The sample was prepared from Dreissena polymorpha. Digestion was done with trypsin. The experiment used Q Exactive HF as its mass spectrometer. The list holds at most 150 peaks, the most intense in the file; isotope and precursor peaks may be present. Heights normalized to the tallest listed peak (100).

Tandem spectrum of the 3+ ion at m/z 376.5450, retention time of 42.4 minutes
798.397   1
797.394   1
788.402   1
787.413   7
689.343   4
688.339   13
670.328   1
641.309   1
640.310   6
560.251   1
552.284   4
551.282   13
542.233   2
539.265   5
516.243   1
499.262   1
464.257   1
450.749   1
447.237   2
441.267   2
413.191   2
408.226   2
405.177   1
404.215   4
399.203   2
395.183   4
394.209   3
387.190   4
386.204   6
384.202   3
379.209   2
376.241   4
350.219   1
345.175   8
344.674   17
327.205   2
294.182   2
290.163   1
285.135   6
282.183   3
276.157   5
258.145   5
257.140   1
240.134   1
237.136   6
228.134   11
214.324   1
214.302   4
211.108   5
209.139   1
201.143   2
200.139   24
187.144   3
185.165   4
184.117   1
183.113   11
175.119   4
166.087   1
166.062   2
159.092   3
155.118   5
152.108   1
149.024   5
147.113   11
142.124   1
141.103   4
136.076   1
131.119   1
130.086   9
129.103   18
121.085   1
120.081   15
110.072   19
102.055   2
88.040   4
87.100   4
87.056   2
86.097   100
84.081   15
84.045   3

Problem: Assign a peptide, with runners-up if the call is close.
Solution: LNLVHFQEK, 99%

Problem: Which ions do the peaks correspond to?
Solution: 84.045 -> immonium E-H2O, 84.081 -> immonium K-NH3, 86.097 -> immonium L/I, 87.056 -> immonium N, 87.100 -> immonium L/I isotope, 102.055 -> immonium E, 110.072 -> immonium H, 120.081 -> immonium F, 121.085 -> immonium F isotope, 129.103 -> y1-H2O, 130.086 -> y1-NH3, 147.113 -> y1, 200.139 -> a2, 201.143 -> a2 isotope, 209.139 -> internal VH-CO, 211.108 -> b2-NH3, 228.134 -> b2, 237.136 -> internal VH, 257.140 -> internal HF-CO, 258.145 -> y2-H2O, 276.157 -> y2, 285.135 -> internal HF, 327.205 -> internal NLV, 344.674 -> y5^2+, 345.175 -> y5^2+ isotope, 350.219 -> internal LVH, 384.202 -> internal VHF, 386.204 -> y3-H2O, 387.190 -> y3-NH3, 394.209 -> y6^2+, 404.215 -> y3, 405.177 -> internal FQE, 413.191 -> internal HFQ, 450.749 -> y7^2+, 499.262 -> y8-NH3^2+, 542.233 -> internal HFQE, 551.282 -> y4, 552.284 -> y4 isotope, 670.328 -> y5-H2O, 688.339 -> y5, 689.343 -> y5 isotope, 787.413 -> y6

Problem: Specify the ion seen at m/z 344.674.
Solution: m/z 344.674 is y5^2+: the last 5 residues (HFQEK), charge 2+.